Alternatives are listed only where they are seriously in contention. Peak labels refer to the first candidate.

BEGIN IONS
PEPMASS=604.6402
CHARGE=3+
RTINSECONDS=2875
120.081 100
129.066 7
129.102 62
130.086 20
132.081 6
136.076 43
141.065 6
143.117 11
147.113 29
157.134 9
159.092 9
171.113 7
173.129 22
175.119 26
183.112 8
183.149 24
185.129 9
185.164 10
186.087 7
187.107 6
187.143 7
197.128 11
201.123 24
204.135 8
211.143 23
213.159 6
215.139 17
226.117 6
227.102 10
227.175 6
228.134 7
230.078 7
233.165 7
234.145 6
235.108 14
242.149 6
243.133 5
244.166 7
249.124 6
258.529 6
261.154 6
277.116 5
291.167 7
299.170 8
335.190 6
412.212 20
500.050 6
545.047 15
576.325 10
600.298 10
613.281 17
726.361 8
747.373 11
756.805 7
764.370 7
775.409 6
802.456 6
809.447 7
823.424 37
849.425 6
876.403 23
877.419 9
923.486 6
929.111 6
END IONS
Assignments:
y1+	147.113
y2+	234.145
y3+	335.190
y5+	613.281
y6+	726.361
y7+	823.424
y7++	412.212
b5+	600.298
b6+	747.373
b7+	876.403
y1-H2O+	129.102
y1-NH3+	130.086
y3-H2O++	159.092
Imm-F	120.081
Imm-Y	136.076
Assignment: KENLDFELPLYDTSK (confidence 0.99)
Modified residues: none | Chemical formula: C82H126N18O28 | Calculated mass: 1810.8989 Da | Mass error: -0.1 ppm | Explained intensity: 47% | Bond coverage: 9 of 14 | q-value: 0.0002 | Precursor neutral mass: 1810.899 Da | Order not fixed by the main ion series: K1-D5, Y11-D12

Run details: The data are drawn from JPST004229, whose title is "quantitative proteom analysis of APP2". The biological material was derived from Arabidopsis thaliana. Digest: trypsin. Peptides were fragmented with HCD and the spectra were recorded on Orbitrap Exploris 480.